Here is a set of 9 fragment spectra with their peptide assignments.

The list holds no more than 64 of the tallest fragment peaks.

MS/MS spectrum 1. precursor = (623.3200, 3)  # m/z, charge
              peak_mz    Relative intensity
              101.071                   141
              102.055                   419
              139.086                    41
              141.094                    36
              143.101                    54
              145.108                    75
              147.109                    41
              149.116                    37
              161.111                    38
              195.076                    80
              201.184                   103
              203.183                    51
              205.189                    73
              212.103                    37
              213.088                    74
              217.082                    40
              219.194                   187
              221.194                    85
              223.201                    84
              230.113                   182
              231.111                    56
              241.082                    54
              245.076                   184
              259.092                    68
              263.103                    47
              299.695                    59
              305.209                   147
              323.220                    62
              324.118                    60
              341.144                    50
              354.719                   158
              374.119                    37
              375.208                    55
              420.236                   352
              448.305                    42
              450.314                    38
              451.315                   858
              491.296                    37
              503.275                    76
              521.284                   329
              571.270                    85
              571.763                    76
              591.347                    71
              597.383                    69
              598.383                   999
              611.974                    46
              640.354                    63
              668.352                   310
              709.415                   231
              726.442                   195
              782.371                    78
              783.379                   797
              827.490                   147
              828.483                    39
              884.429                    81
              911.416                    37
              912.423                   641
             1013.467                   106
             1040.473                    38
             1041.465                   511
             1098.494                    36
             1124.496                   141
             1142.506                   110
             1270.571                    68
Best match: [+304.2054]-DTFDEETQFK[+304.2054] - 0.99
Chemical formula: C69[13C]14H126N18[15N]2O28
Calculated monoisotopic mass: 1866.9461 Da
Mass error: -4.2 ppm
Order not shown by the fragments: none
Peak annotations:
ion	m/z
y2	598.383
y1	451.315
b4	783.379
b5	912.423
b6	1041.465
imm E	102.055
b1	420.236
b2	521.284
b3	668.352
y3-NH3	709.415
y3	726.442
int. DE	245.076
int. TQ	230.113
intact tag	305.209
y4	827.490
imm Q	101.071
b7-H2O	1124.496
b7	1142.506
a6	1013.467
a5	884.429
b2-H2O	503.275
int. EE	259.092
b8	1270.571
a3	640.354
y2^2	299.695
int. EE-H2O	241.082
int. FD	263.103
int. DE-CO	217.082
int. TQ-H2O	212.103
int. DEE	374.119

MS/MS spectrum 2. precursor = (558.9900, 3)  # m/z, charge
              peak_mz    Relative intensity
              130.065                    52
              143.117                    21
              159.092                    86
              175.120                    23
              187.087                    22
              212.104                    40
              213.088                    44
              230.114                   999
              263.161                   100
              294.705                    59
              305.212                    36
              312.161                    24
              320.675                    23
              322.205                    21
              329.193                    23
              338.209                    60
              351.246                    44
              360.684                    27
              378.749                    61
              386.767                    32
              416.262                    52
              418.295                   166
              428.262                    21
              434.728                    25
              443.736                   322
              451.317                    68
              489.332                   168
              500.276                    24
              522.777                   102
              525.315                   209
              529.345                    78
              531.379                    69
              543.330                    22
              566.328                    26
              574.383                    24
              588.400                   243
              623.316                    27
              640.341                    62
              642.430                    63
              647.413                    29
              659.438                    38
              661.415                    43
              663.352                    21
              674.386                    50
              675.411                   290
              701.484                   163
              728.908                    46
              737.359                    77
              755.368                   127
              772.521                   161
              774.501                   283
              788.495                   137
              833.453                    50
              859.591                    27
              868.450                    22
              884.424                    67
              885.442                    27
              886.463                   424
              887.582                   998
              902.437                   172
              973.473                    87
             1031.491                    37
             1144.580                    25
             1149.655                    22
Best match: [+304.2054]-LAWLPDDGTLLR selected as M+1 - 0.99
Chemical formula: C70[13C]7H124N19[15N]O21
Calculated monoisotopic mass: 1672.9455 Da
Protein: DUF3598 domain-containing protein (PHATRDRAFT_48208, B7G6C4)
Location: 418-429
Order not shown by the fragments: P5-D6, D7-L11
Peak annotations:
ion	m/z
y8	886.463
y8^2	443.736
b3	675.411
b2	489.332
b1	418.295
b4	788.495
imm W	159.092
y6	674.386
intact tag	305.212
a3	647.413
y8-H2O^2	434.728
y9^2	500.276
y1	175.120
y8-H2O	868.450

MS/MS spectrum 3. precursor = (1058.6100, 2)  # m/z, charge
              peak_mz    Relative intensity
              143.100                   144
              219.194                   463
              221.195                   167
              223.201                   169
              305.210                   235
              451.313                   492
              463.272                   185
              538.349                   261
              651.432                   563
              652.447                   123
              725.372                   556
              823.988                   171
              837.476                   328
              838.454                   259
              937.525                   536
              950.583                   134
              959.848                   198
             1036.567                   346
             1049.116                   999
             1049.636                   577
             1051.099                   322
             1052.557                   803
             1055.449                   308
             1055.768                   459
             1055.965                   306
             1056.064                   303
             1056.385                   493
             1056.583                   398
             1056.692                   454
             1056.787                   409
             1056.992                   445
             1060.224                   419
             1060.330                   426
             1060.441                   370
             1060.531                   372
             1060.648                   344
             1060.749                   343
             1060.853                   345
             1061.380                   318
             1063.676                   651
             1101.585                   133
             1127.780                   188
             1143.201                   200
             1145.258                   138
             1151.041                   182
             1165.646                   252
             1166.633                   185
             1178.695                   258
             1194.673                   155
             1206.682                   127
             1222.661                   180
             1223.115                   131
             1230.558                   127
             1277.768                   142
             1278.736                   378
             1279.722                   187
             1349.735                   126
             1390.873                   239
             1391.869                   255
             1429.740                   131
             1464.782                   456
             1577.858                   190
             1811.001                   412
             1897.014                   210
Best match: [+304.2054]-GTFDLVN[+0.9840]ILADLSK[+304.2054] selected as M+1 - 0.90
Chemical formula: C82[13C]14H159N21[15N]2O29
Calculated monoisotopic mass: 2114.2084 Da
Protein: Phosphoglycerate kinase (PGK1, Q9M7P7)
Location: 374-387
Order not shown by the fragments: G1-D4
Peak annotations:
ion	m/z
p-H2O^2	1049.116
b7	1052.557
y7	1063.676
y3	651.432
b4	725.372
b6	937.525
y1	451.313
b11	1464.782
b9	1278.736
y2	538.349
b5	838.454
y8	1178.695
y10 iso1	1391.869
b8	1165.646
y10	1390.873
intact tag	305.210
b12	1577.858
y9	1277.768
y6	950.583
b10	1349.735

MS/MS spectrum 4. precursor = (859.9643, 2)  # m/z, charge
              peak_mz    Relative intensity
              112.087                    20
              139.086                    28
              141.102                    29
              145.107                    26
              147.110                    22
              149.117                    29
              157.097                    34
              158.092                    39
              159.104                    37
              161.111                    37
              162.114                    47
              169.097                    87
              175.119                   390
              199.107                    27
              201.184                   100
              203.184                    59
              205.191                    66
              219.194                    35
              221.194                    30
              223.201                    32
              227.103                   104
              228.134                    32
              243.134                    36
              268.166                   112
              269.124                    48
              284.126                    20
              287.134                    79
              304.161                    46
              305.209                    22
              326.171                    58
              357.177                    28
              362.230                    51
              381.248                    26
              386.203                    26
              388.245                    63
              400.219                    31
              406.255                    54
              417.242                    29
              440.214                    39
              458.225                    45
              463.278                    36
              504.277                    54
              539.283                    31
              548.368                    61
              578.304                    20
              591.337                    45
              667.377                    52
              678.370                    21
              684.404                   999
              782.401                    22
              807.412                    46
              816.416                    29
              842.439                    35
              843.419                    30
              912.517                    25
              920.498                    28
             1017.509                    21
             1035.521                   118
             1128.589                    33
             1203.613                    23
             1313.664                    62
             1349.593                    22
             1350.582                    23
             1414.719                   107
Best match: [+304.2054]-TGQSQ[+0.9840]LDPAVIER - 0.99
Chemical formula: C66[13C]7H123N20[15N]O26
Calculated monoisotopic mass: 1717.9153 Da
Mass error: -0.7 ppm
Protein: Uncharacterized protein (PTTT1_LOCUS15413, A0A8J9TA02)
Location: 40-52
Order not shown by the fragments: P8-A9
Peak annotations:
ion	m/z
y6	684.404
y1	175.119
b7	1035.521
int. PAV	268.166
int. PA	169.097
y2-NH3	287.134
y12	1313.664
int. LDP	326.171
b1	406.255
y6-NH3	667.377
b5	807.412
y2	304.161
b3	591.337
int. QSQ[+0.9840]L	458.225
y1-NH3	158.092
b2	463.278
int. Q[+0.9840]L	243.134
y10	1128.589
y7^2	400.219
y3	417.242
int. PA-CO	141.102
b6	920.498
int. PAVI	381.248
y8	912.517
b9	1203.613
y7-NH3	782.401
intact tag	305.209
b7-H2O	1017.509
b4	678.370
imm R-NH3	112.087

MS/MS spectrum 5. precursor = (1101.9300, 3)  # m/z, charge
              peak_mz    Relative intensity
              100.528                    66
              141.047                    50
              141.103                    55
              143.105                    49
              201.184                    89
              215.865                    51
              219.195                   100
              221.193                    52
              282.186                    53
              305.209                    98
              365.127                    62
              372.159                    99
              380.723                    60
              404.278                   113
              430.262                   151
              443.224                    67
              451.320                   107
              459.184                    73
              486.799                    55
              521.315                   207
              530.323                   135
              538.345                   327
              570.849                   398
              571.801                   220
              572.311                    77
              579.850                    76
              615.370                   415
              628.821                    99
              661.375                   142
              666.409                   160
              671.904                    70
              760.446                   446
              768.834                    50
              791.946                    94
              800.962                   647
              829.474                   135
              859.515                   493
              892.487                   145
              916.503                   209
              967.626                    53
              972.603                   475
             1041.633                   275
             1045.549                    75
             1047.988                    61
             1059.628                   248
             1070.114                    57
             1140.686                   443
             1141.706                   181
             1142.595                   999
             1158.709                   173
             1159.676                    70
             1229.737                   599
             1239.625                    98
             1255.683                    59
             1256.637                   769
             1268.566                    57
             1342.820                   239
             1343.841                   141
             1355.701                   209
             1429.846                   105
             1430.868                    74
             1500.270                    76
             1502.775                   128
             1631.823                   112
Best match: [+304.2054]-VEQVVLSVALSNGAEFVNPESYQSK[+304.2054] selected as M+1 - 0.95
Chemical formula: C133[13C]14H236N36[15N]2O47
Calculated monoisotopic mass: 3301.7655 Da
Protein: Uncharacterized protein (PTTT1_LOCUS39119, A0A8J9X569)
Location: 295-319
Order not shown by the fragments: E2-Q3, N12-A14
Peak annotations:
ion	m/z
y7	1142.595
y8	1256.637
b9	1229.737
b5	859.515
b6	972.603
b4	760.446
b8-H2O	1140.686
y2	538.345
b7-H2O	1041.633
b7	1059.628
b10	1342.820
y7^2	571.801
y5	916.503
y9	1355.701
y2-NH3	521.315
b8	1158.709
y3	666.409
b3	661.375
y4	829.474
y10	1502.775
b1	404.278
y11	1631.823
y1	451.320
b11	1429.846
y8^2	628.821
y8-NH3	1239.625
intact tag	305.209
y6	1045.549

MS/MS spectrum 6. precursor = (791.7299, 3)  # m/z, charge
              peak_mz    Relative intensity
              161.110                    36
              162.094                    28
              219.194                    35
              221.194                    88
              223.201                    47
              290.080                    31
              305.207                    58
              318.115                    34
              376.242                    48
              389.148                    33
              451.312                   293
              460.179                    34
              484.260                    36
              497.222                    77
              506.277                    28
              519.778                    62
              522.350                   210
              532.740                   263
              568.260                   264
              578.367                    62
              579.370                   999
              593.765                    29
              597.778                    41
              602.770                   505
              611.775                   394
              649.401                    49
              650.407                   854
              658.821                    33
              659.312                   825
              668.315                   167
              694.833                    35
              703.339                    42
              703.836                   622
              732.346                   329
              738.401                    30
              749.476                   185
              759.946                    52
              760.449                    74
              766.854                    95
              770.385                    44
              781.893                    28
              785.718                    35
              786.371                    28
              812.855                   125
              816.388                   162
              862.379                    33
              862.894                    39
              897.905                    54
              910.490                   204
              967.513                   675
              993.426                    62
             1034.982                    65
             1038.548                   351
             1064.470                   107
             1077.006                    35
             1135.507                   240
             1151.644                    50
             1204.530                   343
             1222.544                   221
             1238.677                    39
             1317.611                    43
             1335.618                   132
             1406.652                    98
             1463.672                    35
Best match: [+304.2054]-AADNSDDAASIAGC[+57.0215]VAGAK[+304.2054] selected as M+1 - 0.99
Chemical formula: C83[13C]14H162N28[15N]2O36S
Calculated monoisotopic mass: 2371.1899 Da
Order not shown by the fragments: A2-D7
Peak annotations:
ion	m/z
y3	579.370
y4	650.407
b10-H2O	1204.530
y1	451.312
b9	1135.507
b10	1222.544
y2	522.350
y5	749.476
b11	1335.618
b8	1064.470
b12	1406.652
b7	993.426
intact tag	305.207
b1	376.242
b11-H2O	1317.611
p-NH3^3	785.718
b13	1463.672

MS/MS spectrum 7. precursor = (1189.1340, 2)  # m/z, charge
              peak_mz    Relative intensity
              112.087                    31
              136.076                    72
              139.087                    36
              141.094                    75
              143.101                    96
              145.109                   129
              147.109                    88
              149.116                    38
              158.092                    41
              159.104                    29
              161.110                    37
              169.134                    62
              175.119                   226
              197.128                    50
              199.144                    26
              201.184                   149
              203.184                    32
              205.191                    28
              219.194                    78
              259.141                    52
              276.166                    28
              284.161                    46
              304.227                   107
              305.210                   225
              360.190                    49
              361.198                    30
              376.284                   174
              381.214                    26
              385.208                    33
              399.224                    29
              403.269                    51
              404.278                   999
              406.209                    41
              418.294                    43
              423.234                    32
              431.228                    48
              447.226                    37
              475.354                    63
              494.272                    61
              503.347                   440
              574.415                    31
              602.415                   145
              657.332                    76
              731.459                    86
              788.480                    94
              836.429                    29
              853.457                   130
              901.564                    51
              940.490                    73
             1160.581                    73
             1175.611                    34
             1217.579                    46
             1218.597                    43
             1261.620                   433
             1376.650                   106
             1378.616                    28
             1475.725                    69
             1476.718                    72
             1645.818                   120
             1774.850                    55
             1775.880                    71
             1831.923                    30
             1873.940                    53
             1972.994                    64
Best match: [+304.2054]-VVVEGLVDTGYSPVYAFTR selected as M+1 - 0.99
Chemical formula: C103[13C]7H170N25[15N]O32
Calculated monoisotopic mass: 2375.2680 Da
Protein: NmrA-like domain-containing protein (PTTT1_LOCUS33160, A0A8J9X8W0)
Location: 22-40
Order not shown by the fragments: G10-Y11, P13-V14
Peak annotations:
ion	m/z
b1	404.278
b2	503.347
y11	1261.620
y1	175.119
intact tag	305.210
a1	376.284
b3	602.415
y7	853.457
y15	1645.818
y12	1376.650
b5	788.480
b4	731.459
y5	657.332
y10	1160.581
y8	940.490
imm Y	136.076
y13 iso1	1476.718
y13	1475.725
y18	1972.994
a2	475.354
int. PV-CO	169.134
y4	494.272
y16	1774.850
y17	1873.940
y2-NH3	259.141
b6	901.564
int. PV	197.128
int. PVY	360.190
int. PVYA	431.228
int. SPV	284.161
y3-NH3	406.209
y1-NH3	158.092
int. YSPV	447.226
int. VVEG	385.208
y3	423.234
imm R-NH3	112.087
a3	574.415
int. VEGL	399.224
y7-NH3	836.429
y2	276.166
int. VV	199.144

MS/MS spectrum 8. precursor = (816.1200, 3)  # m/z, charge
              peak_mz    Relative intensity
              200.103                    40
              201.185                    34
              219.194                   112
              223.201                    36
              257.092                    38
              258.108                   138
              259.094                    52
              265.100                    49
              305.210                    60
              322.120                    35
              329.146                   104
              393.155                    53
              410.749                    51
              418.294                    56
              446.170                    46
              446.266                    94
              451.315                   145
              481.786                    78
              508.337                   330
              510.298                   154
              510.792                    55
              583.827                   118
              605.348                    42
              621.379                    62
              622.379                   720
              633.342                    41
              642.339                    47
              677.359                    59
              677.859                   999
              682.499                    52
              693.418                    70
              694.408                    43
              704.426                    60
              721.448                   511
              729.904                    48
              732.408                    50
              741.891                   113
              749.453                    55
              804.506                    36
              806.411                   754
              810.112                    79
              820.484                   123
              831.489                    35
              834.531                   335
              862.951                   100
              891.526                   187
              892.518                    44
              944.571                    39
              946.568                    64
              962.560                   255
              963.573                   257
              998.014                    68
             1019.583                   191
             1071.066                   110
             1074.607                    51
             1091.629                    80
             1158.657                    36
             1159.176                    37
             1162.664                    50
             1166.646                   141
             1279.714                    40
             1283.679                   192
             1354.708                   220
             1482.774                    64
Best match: [+304.2054]-LAMLAAAGFMAQELVNGK[+304.2054] selected as M+3 - 0.99
Chemical formula: C95[13C]14H183N27[15N]2O29S2
Calculated monoisotopic mass: 2442.3588 Da
Protein: Uncharacterized protein (PTTT1_LOCUS39300, A0A8J9SEX7)
Location: 152-169
Order not shown by the fragments: A2-A7, G8-M10
Peak annotations:
ion	m/z
y3	622.379
y4	721.448
y5	834.531
y2	508.337
y6	963.573
y1	451.315
int. AQE	329.146
y7	1091.629
b7	946.568
y4-NH3	704.426
intact tag	305.210
b1	418.294
y7-NH3	1074.607
y8	1162.664
y3-NH3	605.348
int. AAG	200.103

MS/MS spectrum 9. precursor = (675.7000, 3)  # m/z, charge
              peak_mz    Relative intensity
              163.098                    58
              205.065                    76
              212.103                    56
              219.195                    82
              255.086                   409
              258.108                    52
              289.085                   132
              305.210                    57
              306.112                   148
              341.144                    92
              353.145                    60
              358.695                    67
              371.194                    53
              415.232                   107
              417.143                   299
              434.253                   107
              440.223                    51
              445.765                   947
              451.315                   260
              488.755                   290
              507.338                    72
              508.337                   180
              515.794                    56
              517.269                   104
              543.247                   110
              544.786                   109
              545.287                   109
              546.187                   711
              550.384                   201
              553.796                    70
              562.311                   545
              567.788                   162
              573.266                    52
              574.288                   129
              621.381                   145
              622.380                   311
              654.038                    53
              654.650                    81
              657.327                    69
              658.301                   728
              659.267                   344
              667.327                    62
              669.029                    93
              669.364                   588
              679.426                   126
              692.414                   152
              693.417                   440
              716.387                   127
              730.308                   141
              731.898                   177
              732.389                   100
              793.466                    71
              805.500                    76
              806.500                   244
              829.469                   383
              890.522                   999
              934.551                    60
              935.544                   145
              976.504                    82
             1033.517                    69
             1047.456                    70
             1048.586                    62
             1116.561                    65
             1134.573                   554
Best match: [+304.2054]-EQPGIM[+15.9949]GTPNEVK[+304.2054] selected as M+1 - 0.99
Chemical formula: C73[13C]14H146N22[15N]2O28S
Calculated monoisotopic mass: 2023.0870 Da
Protein: Uncharacterized protein (PTTT1_LOCUS7803, A0A8J9S126)
Location: 281-293
Order not shown by the fragments: P3-G4
Peak annotations:
ion	m/z
y5	890.522
y5^2	445.765
p-H2O^3	669.364
b8	1134.573
b2	562.311
b5	829.469
y1	451.315
y2	550.384
y11^2	731.898
int. M[+15.9949]GT	306.112
b4	716.387
y3	679.426
b2-NH3	545.287
b1	434.253
int. PNE	341.144
b6	976.504
int. M[+15.9949]G	205.065
y4	793.466
b7	1033.517
b8-H2O	1116.561
y7	1048.586
intact tag	305.210
int. PN	212.103
y7-H2O^2	515.794
p-CH4SO^3	654.038
int. PGIM[+15.9949]GT	573.266

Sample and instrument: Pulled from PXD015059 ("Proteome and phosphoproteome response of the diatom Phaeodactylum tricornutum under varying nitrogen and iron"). Species sampled: Phaeodactylum tricornutum. The digesting enzyme was trypsin. The mass spectrometer used for acquisition was LTQ Orbitrap Velos.